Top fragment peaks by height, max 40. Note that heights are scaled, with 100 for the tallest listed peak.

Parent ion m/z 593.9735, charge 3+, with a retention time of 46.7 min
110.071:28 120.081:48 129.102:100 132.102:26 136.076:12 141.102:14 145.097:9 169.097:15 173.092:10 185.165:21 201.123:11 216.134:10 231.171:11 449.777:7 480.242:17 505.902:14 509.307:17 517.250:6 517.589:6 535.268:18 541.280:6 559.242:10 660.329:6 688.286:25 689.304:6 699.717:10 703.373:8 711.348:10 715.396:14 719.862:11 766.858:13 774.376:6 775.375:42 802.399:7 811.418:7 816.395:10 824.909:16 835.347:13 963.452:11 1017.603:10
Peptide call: SDRAEEFKKLNCQVI (confident)
Modifications: none | Monoisotopic mass: 1778.8985 Da | Matched intensity: 37% | From protein: Peroxiredoxin-1 (PRDX1, Q06830) | Species: Homo sapiens | Neutral mass: 1778.899 Da | Stretches of unproven order: S1-E5, K9-C12
Interpreted peaks: 132.102 -> y1 | 231.171 -> y2 | 559.242 -> b5 | 688.286 -> b6 | 835.347 -> b7 | 963.452 -> b8 | 711.348 -> b12++ | 775.375 -> b13++ | 824.909 -> b14++ | 766.858 -> b13-NH3++ | 816.395 -> b14-NH3++ | 120.081 -> immonium F

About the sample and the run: Species in the dataset: Escherichia coli and Homo sapiens. The sample: strain: A549; material: cells. Enzyme field: none; sample not digested. Fragmentation: HCD; instrument: Orbitrap Exploris 480.